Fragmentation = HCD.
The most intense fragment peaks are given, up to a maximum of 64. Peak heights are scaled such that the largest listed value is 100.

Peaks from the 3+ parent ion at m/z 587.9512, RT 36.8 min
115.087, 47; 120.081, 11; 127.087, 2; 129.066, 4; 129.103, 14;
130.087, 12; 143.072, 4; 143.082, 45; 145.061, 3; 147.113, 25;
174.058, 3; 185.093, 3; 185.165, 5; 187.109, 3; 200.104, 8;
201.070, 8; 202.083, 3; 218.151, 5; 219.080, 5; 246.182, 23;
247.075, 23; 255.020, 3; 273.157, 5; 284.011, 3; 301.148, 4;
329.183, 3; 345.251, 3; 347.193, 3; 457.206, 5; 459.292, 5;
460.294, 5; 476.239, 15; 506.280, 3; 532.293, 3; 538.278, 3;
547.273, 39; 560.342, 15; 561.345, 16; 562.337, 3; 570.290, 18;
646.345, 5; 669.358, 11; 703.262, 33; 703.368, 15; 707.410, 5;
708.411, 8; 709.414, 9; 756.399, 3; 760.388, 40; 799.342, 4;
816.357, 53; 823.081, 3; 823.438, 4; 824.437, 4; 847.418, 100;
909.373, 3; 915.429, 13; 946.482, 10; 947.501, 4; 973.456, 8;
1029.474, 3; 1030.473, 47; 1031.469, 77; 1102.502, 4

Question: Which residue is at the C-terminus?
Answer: Lysine, symbol K.

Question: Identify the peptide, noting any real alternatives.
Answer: MDPSSGQLVSGGVAEEAK (prob. 99%)

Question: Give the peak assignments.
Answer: y1 147.113 | y2 218.151 | y3 347.193 | y4 476.239 | y5 547.273 | y6 646.345 | y7 703.368 | y8 760.388 | y9 847.418 | y10 946.482 | b2 247.075 | b8 816.357 | b9 915.429 | y1-H2O 129.103 | y1-NH3 130.087 | y3-H2O 329.183 | b8-NH3 799.342 | a2 219.080 | int(SG) 145.061 | int(PS) 185.093 | int(VS) 187.109 | int(SGG) 202.083 | int(PSSGQ) 457.206 | int(PSSGQL) 570.290